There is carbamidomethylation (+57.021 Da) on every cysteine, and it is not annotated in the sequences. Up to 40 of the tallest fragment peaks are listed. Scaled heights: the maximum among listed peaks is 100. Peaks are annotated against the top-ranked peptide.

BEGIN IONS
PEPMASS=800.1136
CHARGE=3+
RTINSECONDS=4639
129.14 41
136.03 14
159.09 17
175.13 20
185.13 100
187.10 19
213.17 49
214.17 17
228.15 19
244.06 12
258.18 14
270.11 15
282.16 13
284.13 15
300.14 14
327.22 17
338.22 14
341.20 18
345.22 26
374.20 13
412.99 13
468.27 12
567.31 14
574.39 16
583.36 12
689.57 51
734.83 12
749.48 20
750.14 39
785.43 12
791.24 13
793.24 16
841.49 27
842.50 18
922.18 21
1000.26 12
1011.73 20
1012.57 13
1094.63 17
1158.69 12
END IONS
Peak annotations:
374.20,y3+
574.39,y5+
841.49,y8+
1011.73,y10+
1158.69,y11+
749.48,y14++
793.24,y15++
213.17,b2+
300.14,b3+
129.14,y1-H2O+
258.18,y2-NH3+
282.16,b3-H2O+
185.13,a2+
842.50,y8+ isotope
1012.57,y10+ isotope
Potential peptides: {"IVSTGVSGLSPEIM[+15.9949]GLGPIEAVKK": 0.90}
Modified residues: oxidation on M14; Chemical formula: C106H184N26O34S; Calculated monoisotopic mass: 2397.3189 Da; Bond coverage: 9 of 23; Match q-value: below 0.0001; Taxon: Mycolicibacterium smegmatis; Observed mass: 2397.319 Da; Residues whose order the peaks leave open: I1-V2, T4-L9, P11-I13, G15-L16, G17-I19, E20-A21, V22-K24

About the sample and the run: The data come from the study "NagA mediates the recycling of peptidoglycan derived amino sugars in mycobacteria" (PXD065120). The sample under study is from Mycolicibacterium smegmatis. Sample details: material: whole cells; medium: Middlebrook 7H9; time: mid-exponential phase (OD600 0.8); genotype: nagA deletion mutant. Digest: trypsin. The instrument was Orbitrap Fusion. The fragment scans are low resolution (about ±0.5 m/z).